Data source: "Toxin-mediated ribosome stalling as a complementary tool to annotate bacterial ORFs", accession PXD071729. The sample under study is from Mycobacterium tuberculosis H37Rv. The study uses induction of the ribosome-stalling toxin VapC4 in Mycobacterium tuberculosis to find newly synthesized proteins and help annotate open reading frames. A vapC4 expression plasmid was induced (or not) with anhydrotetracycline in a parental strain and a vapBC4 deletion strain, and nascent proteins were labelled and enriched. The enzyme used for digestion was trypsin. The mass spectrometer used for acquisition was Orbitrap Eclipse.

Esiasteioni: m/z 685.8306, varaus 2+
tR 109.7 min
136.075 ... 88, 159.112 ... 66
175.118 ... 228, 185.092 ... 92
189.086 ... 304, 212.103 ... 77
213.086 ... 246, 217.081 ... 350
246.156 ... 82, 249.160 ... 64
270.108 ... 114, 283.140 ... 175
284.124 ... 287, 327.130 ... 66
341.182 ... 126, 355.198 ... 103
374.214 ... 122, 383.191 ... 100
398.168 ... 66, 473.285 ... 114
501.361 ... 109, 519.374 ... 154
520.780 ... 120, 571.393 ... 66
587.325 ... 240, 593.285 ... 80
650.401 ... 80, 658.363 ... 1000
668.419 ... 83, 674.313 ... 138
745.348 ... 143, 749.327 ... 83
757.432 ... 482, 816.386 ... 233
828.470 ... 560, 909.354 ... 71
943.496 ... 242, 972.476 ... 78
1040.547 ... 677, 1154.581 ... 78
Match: SENPDAVANVQAR (confidence 90%)
Calculated mass: 1369.6586 Da
Matched intensity: 73%
Bonds covered: 11 of 12
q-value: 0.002
Source protein: Meromycolate extension acyl carrier protein (acpM, P9WQF3)
Position in protein: 97-109
Protein's organism: Mycobacterium tuberculosis
Precursor neutral mass: 1369.647 Da
Residues whose order the peaks leave open: S1-E2
Fragment matches: y6 = 658.363, y10 = 1040.547, y8 = 828.470, y7 = 757.432, b2 = 217.081, a2 = 189.086, PDA internal = 284.124, PD internal = 213.086, y9 = 943.496, y5 = 587.325, y1 = 175.118, y3 = 374.214, y10 2+ = 520.780, y4 = 473.285, PDAV internal = 383.191, PD-CO internal = 185.092, y2 = 246.156, y11 = 1154.581, NP internal = 212.103, NPD internal = 327.130, NPDA internal = 398.168